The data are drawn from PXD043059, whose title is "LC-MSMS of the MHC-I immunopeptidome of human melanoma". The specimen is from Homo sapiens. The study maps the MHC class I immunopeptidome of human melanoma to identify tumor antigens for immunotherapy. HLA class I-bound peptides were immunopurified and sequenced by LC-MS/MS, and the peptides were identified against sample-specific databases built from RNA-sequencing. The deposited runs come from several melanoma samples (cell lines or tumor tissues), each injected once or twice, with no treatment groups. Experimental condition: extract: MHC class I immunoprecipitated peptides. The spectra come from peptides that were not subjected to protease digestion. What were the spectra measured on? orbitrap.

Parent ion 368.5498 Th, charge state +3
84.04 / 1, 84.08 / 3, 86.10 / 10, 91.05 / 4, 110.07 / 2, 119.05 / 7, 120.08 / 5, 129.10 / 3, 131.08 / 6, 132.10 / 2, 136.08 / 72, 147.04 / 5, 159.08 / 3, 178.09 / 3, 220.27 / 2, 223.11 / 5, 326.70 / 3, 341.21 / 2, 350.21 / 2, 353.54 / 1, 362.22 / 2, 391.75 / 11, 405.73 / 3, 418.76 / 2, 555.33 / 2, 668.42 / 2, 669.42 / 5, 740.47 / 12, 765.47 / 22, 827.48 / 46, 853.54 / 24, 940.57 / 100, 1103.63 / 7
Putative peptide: YSAPLRRQL, very high, 99%
Calculated mass: 1102.6247 Da; Precursor error: +2.6 ppm; Cleavages seen: 4 of 8; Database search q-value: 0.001; Protein: Neuron navigator 2 (NAV2, Q8IVL1); Position in protein: 846-854; Measured neutral mass: 1102.628 Da; Stretches of unproven order: P4-Q8
Peak identities:
mz,ion
84.04,imm. Q-NH3
86.10,imm. L/I
131.08,int(SA-CO)
132.10,y1
136.08,imm. Y
159.08,int(SA)
223.11,a2
391.75,y6++
418.76,y7-NH3++
555.33,y4-NH3
668.42,y5-NH3
765.47,y6-NH3
853.54,y7
940.57,y8
1103.63,prec